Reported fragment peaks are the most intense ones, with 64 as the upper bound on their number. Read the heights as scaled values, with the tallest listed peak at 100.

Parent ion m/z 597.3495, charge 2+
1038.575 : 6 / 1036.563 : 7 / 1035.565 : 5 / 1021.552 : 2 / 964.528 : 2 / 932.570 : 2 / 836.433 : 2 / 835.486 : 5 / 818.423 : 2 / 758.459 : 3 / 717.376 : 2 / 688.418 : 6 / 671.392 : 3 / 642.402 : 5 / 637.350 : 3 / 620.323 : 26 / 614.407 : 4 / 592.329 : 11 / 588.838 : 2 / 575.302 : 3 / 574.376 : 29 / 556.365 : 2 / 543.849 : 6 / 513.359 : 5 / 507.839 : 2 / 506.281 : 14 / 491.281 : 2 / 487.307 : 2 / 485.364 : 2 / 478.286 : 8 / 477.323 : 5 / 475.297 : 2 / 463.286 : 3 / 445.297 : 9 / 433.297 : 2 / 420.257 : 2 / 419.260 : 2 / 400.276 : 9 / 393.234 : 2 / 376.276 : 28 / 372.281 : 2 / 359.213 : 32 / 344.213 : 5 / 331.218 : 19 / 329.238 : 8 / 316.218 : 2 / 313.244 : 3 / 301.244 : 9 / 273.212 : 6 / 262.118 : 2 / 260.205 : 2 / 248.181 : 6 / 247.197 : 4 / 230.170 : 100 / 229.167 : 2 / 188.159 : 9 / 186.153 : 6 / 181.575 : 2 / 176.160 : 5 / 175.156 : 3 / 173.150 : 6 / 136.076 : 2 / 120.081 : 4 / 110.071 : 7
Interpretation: (tmt)-GFADPTK(tmt) - favoured
Neutral mass: 1192.684 Da
Annotation:
1038.575 : 6 <unknown> / 1036.563 : 7 <unknown> / 1035.565 : 5 <unknown> / 1021.552 : 2 <unknown> / 964.528 : 2 <unknown> / 932.570 : 2 <unknown> / 836.433 : 2 <unknown> / 835.486 : 5 <unknown> / 818.423 : 2 <b6> / 758.459 : 3 <unknown> / 717.376 : 2 <b5> / 688.418 : 6 <unknown> / 671.392 : 3 <y4-H2O> / 642.402 : 5 <unknown> / 637.350 : 3 <unknown> / 620.323 : 26 <b4> / 614.407 : 4 <unknown> / 592.329 : 11 <a4> / 588.838 : 2 <precursor-NH3^2> / 575.302 : 3 <unknown> / 574.376 : 29 <y3> / 556.365 : 2 <y3-H2O> / 543.849 : 6 <unknown> / 513.359 : 5 <unknown> / 507.839 : 2 <unknown> / 506.281 : 14 <unknown> / 491.281 : 2 <unknown> / 487.307 : 2 <unknown> / 485.364 : 2 <unknown> / 478.286 : 8 <unknown> / 477.323 : 5 <y2> / 475.297 : 2 <unknown> / 463.286 : 3 <unknown> / 445.297 : 9 <unknown> / 433.297 : 2 <unknown> / 420.257 : 2 <unknown> / 419.260 : 2 <unknown> / 400.276 : 9 <unknown> / 393.234 : 2 <unknown> / 376.276 : 28 <y1> / 372.281 : 2 <unknown> / 359.213 : 32 <unknown> / 344.213 : 5 <unknown> / 331.218 : 19 <unknown> / 329.238 : 8 <unknown> / 316.218 : 2 <unknown> / 313.244 : 3 <unknown> / 301.244 : 9 <unknown> / 273.212 : 6 <unknown> / 262.118 : 2 <unknown> / 260.205 : 2 <unknown> / 248.181 : 6 <unknown> / 247.197 : 4 <unknown> / 230.170 : 100 <cleaved tag> / 229.167 : 2 <unknown> / 188.159 : 9 <unknown> / 186.153 : 6 <unknown> / 181.575 : 2 <unknown> / 176.160 : 5 <unknown> / 175.156 : 3 <unknown> / 173.150 : 6 <unknown> / 136.076 : 2 <unknown> / 120.081 : 4 <imm F> / 110.071 : 7 <unknown>

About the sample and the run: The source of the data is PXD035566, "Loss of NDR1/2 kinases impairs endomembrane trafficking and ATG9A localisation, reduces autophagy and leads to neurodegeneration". The sample originates from Mus musculus. The sample: strain: C57BL/6J background; material: hippocampus; time: postnatal day 20; extract: total proteome (phospho-enrichment flow-through), high-pH reversed-phase fraction; tmt mix: 5 control and 5 Ndr1/2 double knockout hippocampi; fraction: high-pH fraction 4. Peptides were generated by digestion with trypsin. Instrument: Orbitrap Eclipse, HCD.